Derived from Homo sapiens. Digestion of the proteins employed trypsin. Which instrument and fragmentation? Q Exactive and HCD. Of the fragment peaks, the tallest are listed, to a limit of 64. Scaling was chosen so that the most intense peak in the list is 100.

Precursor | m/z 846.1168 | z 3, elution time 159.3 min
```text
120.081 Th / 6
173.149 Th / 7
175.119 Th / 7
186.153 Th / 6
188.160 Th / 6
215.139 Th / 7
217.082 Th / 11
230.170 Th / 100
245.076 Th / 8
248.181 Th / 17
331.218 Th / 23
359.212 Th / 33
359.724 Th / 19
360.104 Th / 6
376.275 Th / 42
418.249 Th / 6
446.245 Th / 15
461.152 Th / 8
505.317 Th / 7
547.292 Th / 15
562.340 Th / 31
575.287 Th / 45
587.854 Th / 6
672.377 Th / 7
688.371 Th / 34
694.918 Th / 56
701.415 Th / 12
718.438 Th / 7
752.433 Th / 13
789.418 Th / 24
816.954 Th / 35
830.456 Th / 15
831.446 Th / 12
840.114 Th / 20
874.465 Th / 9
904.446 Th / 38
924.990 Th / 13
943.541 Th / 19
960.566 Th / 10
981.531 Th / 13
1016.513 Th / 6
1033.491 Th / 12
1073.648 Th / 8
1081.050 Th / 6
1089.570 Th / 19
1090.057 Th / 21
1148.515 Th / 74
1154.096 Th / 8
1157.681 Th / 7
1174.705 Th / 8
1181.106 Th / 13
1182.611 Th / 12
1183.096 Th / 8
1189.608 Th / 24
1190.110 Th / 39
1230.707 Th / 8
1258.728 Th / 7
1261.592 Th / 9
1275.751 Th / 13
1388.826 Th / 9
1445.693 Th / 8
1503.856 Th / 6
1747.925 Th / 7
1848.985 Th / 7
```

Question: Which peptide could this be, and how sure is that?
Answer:
  [+229.1629]-ESELTDEDITTILERGEK[+229.1629], probability 99%

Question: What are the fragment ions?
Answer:
215.14  int(LT)
217.08  int(SE)
230.17  cleaved tag
245.08  int(DE)
331.22  a1
359.21  b1
359.72  y4^2
360.10  int(DED)
376.28  y1
418.25  a2
446.25  b2
461.15  int(TDED)
505.32  y2
547.29  a3
562.34  y3
575.29  b3
587.85  y8^2
688.37  b4
694.92  y10^2
701.42  y4-NH3
718.44  y4
752.43  y11^2
789.42  b5
816.95  y12^2
830.46  y5-NH3
840.11  prec-H2O^3
874.47  y13^2
904.45  b6
924.99  y14^2
943.54  y6-NH3
960.57  y6
981.53  y15^2
1016.51  b16^2
1033.49  b7
1073.65  y7
1089.57  y17^2
1148.52  b8
1157.68  y8-NH3
1174.71  y8
1258.73  y9-NH3
1261.59  b9
1275.75  y9
1388.83  y10
1445.69  b11-H2O
1503.86  y11
1747.93  y13
1848.99  y14

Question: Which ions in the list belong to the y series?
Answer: y1, y2, y3, y4, y6, y7, y8, y9, y10, y11, y12, y13, y14, y15 and y17.

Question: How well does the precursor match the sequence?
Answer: Expected m/z 846.1180; deviation -1.4 ppm.

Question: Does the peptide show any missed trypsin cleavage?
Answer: n = 1; after R15.